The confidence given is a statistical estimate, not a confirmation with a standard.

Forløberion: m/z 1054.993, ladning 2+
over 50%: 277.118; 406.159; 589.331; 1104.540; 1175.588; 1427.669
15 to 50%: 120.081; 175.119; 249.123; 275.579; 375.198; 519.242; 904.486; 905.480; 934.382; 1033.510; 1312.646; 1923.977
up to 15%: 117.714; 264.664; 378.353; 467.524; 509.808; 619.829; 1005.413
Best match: FEELYDHAAETVDTIAER - confident, 99%
Modified residues: none; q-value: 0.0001; Organism: Bacillus subtilis; Stretches of unproven order: F1-E2, E10-D13, T14-I15, A16-E17
Peaks accounted for:
b3	406.16
y11	1175.59
y5	589.33
y10	1104.54
y13	1427.67
b2	277.12
y12	1312.65
y9	1033.51
b4	519.24
b7	934.38
y1	175.12
a2	249.12
immonium F	120.08
y3	375.20
b8	1005.41

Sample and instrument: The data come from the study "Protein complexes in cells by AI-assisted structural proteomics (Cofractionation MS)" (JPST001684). The biological source of the sample is Bacillus subtilis subsp. subtilis str. 168. Experimental condition: strain: 168. Digestion was done with trypsin. Acquired on Q Exactive.